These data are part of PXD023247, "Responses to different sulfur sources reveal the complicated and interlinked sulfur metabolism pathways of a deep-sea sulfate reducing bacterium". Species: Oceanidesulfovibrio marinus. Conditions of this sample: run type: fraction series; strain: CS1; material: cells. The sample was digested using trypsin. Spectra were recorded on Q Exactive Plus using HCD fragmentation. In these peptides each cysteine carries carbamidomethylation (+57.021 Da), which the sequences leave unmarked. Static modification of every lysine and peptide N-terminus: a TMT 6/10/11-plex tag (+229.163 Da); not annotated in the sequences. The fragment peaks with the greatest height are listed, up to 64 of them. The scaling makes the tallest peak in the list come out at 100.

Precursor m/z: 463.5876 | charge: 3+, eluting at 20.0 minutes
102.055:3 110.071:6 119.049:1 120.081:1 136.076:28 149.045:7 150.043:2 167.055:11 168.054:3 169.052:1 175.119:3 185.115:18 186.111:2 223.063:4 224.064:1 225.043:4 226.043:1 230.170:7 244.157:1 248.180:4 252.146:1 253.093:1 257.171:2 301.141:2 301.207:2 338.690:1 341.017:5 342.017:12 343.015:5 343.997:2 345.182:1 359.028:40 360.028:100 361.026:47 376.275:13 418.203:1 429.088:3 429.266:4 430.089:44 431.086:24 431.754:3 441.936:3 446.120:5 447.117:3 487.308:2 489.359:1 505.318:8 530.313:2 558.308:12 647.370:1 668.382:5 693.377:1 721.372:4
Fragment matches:
376.275  y1 +K
505.318  y2 +E
668.382  y3 +Y
301.207  b1 +A
429.266  b2 +Q
558.308  b3 +E
721.372  b4 +Y
487.308  y2-H2O
244.157  y2-H2O(2+)
530.313  a3
693.377  a4
102.055  imm(E)
136.076  imm(Y)
230.170  intact tag
Sequences that fit:
1) AQEYYEK, probability 99%
Modified residues: only the fixed ones | Molecular formula: C58[13C]8H99N11[15N]2O19 | Calculated mass: 1387.7389 Da | Precursor error: +1.5 ppm | Explained intensity: 20% | Bond coverage: 6 of 6 | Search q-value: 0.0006 | Protein: Tetratricopeptide repeat protein (DQK91_21570, A0A6P1Z9R1) | Protein positions: 26-32 | Species: Oceanidesulfovibrio marinus | Measured neutral mass: 1387.741 Da